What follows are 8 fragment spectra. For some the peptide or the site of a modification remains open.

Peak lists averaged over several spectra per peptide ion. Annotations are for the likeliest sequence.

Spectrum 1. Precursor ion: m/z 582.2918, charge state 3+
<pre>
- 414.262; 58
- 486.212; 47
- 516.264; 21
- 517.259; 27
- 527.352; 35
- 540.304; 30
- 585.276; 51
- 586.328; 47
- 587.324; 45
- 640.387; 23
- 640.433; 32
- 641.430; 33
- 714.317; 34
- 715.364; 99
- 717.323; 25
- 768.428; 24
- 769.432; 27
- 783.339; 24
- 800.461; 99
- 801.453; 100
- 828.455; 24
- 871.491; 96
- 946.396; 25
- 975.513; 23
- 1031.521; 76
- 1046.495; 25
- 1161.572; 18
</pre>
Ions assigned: y4 (414.26); y5 +I (527.35); y6 +L (640.43); y7 +C[Carbamidomethyl] (800.46); y8 +A (871.49); y9 +C[Carbamidomethyl] (1031.52); y9^2 (516.26); b5 (486.21); b6 +V (585.28); b7 +E (714.32); y7 M+1 (801.45)
Best hit: AEADVVEC[Carbamidomethyl]AC[Carbamidomethyl]LIGLPK, probability 99%
Monoisotopic mass: 1743.8535 Da
Matched intensity: 56%
Bond coverage: 8 of 15

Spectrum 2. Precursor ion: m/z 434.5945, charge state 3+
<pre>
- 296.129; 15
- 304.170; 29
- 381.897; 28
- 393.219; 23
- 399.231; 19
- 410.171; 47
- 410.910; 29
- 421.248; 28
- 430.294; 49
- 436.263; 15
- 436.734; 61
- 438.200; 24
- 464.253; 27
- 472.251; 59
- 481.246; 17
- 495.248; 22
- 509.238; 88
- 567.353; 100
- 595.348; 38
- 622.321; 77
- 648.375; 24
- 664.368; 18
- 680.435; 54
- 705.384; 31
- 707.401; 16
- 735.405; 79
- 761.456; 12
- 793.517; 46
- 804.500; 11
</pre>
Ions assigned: y4 (430.29); y5 +H (567.35); y6 +L (680.44); y7 +L (793.52); y10^3 +HNV (381.90); y11^3 +S (410.91); b3 +ASH (296.13); b4 +N (410.17); b5 +V (509.24); b6 +L (622.32); b7 +L (735.41); b8^2 +H (436.73); b9^2 +A (472.25); a5 (481.25); a7 (707.40); internal-HALV (421.25); internal-SHNV (438.20); internal-HNVL (464.25)
Best hit: ASHNVLLHALVK, probability 99%
Monoisotopic mass: 1300.7616 Da
Matched intensity: 78%
Bond coverage: 9 of 11

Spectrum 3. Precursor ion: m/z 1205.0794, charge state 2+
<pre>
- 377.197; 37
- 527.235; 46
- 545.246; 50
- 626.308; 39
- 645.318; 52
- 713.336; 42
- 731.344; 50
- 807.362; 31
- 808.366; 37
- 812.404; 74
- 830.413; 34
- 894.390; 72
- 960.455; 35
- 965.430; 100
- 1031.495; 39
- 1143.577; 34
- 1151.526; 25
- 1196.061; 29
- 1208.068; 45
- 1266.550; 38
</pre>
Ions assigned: y3 +ETK (377.20); y7 (807.36); y8 +S (894.39); y9 +A (965.43); y11 +SV (1151.53); y12 +D (1266.55); b6 (545.25); b8 +VS (731.34); b9 +V (830.41); b12 +EAL (1143.58); b6-H2O (527.24); b7-H2O (626.31); b8-H2O (713.34); b9-H2O (812.40); parent-H2O^2 (1196.06)
Best hit: DLSASAVSVEALDSVASDSDLETK, probability 90%
Monoisotopic mass: 2408.1442 Da
Matched intensity: 77%
Bond coverage: 9 of 23

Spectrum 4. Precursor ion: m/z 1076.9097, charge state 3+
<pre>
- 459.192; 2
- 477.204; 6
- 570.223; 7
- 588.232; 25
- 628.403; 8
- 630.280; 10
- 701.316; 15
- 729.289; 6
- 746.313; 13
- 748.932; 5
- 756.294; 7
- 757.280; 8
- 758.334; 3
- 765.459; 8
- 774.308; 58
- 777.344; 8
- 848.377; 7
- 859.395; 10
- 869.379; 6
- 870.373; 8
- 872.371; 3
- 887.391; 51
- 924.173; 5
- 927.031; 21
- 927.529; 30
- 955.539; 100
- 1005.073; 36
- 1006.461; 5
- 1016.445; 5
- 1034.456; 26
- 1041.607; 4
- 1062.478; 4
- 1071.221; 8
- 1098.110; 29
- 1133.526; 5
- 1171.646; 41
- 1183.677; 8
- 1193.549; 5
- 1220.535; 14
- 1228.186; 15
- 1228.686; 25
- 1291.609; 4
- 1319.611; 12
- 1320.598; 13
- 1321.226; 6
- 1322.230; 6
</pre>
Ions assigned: y5 (628.40); y6 +H (765.46); y8 +LY (1041.61); y10 +AA (1183.68); y17^2 (927.03); y18^2 +G (955.54); y19^2 +V (1005.07); y20^2 +W (1098.11); y21^2 +F (1171.65); y22^2 +I (1228.19); y23^2 +W (1321.23); b5 (588.23); b6 +W (774.31); b7 +I (887.39); b8 +F (1034.46); b9 +W (1220.54); b10 +V (1319.61); b5-H2O (570.22); b6-H2O (756.29); b6-NH3 (757.28); b7-H2O (869.38); b7-NH3 (870.37); b8-H2O (1016.45); a6 (746.31); a7 (859.40); a8 (1006.46); a10 (1291.61); parent-NH3^3 (1071.22); y17^2 M+1 (927.53); y22^2 M+1 (1228.69); b10 M+1 (1320.60)
Best hit: AWSDQWIFWVGPFIGAAIAALYHQIVLR, probability 90%
Monoisotopic mass: 3227.7073 Da
Matched intensity: 87%
Bond coverage: 11 of 27

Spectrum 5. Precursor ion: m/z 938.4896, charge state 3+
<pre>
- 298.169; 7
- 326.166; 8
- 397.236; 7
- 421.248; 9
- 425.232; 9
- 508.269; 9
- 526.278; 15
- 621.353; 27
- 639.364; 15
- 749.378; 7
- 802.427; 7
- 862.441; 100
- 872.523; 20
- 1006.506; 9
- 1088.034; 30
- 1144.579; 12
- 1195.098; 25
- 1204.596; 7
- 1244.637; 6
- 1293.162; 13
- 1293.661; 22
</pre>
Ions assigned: y3 +FVR (421.25); y7 (872.52); y10 +DGC[Carbamidomethyl] (1204.60); y17^2 (1006.51); y18^2 +Y (1088.03); y19^2 +I (1144.58); y20^2 +T (1195.10); y21^2 +V (1244.64); y22^2 +P (1293.16); y22^3 (862.44); b3 +DLP (326.17); b4 +V (425.23); b5 +T (526.28); b6 +I (639.36); b7 +Y (802.43); b5-H2O (508.27); b6-H2O (621.35); a3 (298.17); a4 (397.24); y22^2 M+1 (1293.66)
Best hit: DLPVTIYESELHVIDGC[Carbamidomethyl]PQLIFVR, probability 90%
Monoisotopic mass: 2812.4470 Da
Matched intensity: 98%
Bond coverage: 9 of 23

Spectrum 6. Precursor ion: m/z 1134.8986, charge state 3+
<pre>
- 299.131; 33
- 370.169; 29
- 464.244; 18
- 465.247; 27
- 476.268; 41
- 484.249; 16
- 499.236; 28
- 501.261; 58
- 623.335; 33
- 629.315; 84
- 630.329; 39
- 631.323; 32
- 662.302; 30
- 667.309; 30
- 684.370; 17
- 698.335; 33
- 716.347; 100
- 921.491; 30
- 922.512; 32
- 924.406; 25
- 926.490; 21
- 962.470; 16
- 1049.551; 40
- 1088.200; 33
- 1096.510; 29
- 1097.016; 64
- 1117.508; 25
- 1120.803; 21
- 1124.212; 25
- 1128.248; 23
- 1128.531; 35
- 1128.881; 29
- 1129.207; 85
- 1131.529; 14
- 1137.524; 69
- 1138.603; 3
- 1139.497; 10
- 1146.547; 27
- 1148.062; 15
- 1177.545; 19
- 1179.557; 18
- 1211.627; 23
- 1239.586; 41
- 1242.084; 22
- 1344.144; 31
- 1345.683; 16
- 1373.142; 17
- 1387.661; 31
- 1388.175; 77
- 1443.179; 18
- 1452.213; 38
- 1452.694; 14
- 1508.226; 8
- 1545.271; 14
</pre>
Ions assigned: y4 (476.27); y5 +F (623.34); y8 +NAI (921.49); y9 +Q (1049.55); y19^2 (1096.51); y23^2 (1344.14); y24^2 +S (1387.66); y26^2 +LQ (1508.23); b6 (501.26); b7 +Q (629.32); b8 +S (716.35); b10 +PL (926.49); b12 +WV (1211.63); b13^2 +R (684.37); b22^2 (1177.55); y11-NH3^2 (630.33); y20-NH3^2 (1137.52); y25-NH3^2 (1443.18); b4-H2O (299.13); b5-H2O (370.17); b8-H2O (698.34); parent-H2O^3 (1128.88); parent-NH3^3 (1129.21); internal-SPLW (484.25); y19^2 M+1 (1097.02); y24^2 M+1 (1388.18)
Best hit: AASSALQSPLWVRPTDSEDDQVQNAIFEISK, probability 90%
Monoisotopic mass: 3401.6739 Da
Matched intensity: 62%
Bond coverage: 11 of 30

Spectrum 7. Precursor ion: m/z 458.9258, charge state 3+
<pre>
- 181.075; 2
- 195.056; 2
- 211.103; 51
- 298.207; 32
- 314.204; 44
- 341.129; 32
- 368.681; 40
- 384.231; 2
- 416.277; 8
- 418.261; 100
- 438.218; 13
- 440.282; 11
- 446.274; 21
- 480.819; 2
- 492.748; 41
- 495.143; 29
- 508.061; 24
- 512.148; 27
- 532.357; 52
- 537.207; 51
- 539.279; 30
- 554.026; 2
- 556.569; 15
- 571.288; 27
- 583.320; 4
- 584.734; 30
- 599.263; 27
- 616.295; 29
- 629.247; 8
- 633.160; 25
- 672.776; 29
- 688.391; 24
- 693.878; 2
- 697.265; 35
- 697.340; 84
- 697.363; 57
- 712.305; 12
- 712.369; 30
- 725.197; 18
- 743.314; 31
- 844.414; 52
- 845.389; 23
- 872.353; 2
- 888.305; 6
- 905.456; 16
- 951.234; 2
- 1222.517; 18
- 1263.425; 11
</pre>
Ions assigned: y4 (418.26); b5 (583.32); b6 +N (697.34); b7 +F (844.41); b2-H2O (211.10); internal-LLA (298.21)
Best hit: DLKPENFLLASK, probability 90%
Monoisotopic mass: 1373.7555 Da
Matched intensity: 26%
Bond coverage: 4 of 11

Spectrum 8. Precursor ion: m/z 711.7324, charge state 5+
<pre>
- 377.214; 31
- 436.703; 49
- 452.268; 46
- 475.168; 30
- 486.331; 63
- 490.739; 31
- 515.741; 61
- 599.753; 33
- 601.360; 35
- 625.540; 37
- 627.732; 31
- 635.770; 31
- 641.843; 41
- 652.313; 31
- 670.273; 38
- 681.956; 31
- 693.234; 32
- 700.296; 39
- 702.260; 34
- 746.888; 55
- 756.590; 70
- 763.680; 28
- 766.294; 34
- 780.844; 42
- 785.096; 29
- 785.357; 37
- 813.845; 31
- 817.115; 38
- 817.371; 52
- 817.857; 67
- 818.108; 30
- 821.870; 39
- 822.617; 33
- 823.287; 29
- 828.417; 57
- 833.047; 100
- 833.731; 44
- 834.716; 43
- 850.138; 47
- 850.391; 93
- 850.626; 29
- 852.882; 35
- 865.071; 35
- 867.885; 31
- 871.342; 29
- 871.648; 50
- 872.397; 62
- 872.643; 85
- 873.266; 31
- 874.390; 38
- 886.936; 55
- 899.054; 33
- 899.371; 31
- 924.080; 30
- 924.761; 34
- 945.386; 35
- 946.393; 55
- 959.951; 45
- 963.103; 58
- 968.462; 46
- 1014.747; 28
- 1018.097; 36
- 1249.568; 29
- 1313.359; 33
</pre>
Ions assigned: y4 (486.33); y5 +D (601.36); y14^2 (746.89); y15^2 +Y (828.42); y22^3 (833.05); y24^3 +C[Carbamidomethyl]L (924.08); b7 (785.36); b8 +C[Carbamidomethyl] (945.39); b6-H2O (652.31)
Best hit: ASLFNHDC[Carbamidomethyl]LPNAC[Carbamidomethyl]HFDYPDRPGPGNTDIVVR, probability 60%

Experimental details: The sample comes from Zea mays. The data were collected using CID fragmentation.